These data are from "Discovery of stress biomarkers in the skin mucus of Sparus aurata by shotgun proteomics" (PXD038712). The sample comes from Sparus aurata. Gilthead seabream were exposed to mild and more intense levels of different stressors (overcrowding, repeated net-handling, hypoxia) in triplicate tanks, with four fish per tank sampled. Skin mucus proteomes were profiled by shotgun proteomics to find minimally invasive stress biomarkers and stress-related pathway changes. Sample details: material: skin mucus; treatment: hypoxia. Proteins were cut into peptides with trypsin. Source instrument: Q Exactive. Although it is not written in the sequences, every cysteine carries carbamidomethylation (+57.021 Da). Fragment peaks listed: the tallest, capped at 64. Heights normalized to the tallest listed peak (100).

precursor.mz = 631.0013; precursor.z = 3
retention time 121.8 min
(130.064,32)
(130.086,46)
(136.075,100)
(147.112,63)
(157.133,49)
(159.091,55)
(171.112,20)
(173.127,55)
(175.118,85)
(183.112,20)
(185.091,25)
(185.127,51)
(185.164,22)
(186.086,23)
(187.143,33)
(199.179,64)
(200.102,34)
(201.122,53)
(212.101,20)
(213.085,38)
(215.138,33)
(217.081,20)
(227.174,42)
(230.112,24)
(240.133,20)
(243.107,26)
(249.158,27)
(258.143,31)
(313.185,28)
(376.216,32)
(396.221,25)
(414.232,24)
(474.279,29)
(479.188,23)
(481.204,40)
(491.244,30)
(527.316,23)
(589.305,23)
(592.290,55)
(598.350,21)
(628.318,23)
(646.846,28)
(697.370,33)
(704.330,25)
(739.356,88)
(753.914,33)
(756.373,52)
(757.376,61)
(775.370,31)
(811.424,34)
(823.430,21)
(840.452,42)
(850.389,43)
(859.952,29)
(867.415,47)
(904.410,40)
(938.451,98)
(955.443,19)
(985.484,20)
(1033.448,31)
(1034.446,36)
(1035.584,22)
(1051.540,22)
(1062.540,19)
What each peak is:
  147.112 y1 +K
  376.216 y3 +TQ
  491.244 y4 +D
  592.290 y5 +T
  739.356 y6 +F
  867.415 y7 +Q
  938.451 y8 +A
  1051.540 y9 +L
  185.127 b2 +LA
  313.185 b3 +Q
  414.232 b4 +T
  527.316 b5 +L
  598.350 b6 +A
  840.452 b8 +NQ
  130.086 y1-NH3
  258.143 y2-NH3
  850.389 y7-NH3
  396.221 b4-H2O
  823.430 b8-NH3
  157.133 a2
Putative IDs:
#1 LAQTLANQLAQFTDTQK [0.99]
Molecular formula: C82H135N23O28 | Precursor error: -1.4 ppm | Explained intensity: 35% | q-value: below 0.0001 | Source protein: AH domain-containing protein (LOC115590491, A0A671TR84) | Protein's organism: Sparus aurata | Order taken from the database: L1-A2, N7-Q8, T15-Q16